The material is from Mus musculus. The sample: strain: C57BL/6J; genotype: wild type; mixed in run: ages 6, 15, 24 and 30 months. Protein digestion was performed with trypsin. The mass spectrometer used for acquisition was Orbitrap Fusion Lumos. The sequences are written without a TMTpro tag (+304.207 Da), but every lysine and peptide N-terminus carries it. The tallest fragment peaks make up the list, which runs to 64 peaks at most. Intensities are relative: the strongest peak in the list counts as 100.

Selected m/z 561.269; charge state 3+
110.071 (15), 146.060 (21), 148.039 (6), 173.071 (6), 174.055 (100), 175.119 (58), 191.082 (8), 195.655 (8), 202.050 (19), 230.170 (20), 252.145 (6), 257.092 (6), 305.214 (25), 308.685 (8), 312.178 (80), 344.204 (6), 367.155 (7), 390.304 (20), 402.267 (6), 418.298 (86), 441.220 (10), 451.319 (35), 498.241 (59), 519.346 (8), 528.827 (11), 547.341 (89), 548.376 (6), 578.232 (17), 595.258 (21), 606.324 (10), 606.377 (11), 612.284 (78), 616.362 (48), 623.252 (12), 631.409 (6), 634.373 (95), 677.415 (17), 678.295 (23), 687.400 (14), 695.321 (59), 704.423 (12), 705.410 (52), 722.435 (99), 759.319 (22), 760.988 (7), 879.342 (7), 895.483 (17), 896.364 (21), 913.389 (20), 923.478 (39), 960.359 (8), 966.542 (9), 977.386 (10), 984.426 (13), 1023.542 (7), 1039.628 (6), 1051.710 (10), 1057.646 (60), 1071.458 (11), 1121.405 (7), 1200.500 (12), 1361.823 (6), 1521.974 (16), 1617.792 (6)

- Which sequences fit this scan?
  IESAW(+31.99)M(+15.99)NGEHR (fairly confident)

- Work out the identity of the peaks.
  y1	175.119
y2	312.178
y3	441.220
y4	498.241
y5	612.284
y6	759.319
y7	977.386
b1	418.298
b2	547.341
b3	634.373
b4	705.410
b5	923.478
y5-NH3	595.258
y6-CH4SO	695.321
y7-CH4SO	913.389
y7-NH3	960.359
y8-CH4SO	984.426
y9-CH4SO	1071.458
y10-CH4SO	1200.500
b3-H2O	616.362
b4-H2O	687.400
a1	390.304
a2	519.346
a3	606.377
a4	677.415
a5	895.483
imm(H)	110.071
whole tag	305.214

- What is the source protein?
  Low-density lipoprotein receptor-related protein 2 (Lrp2, A2ARV4), residues 4212 to 4222.

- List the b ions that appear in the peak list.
  b1, b2, b3, b4 and b5.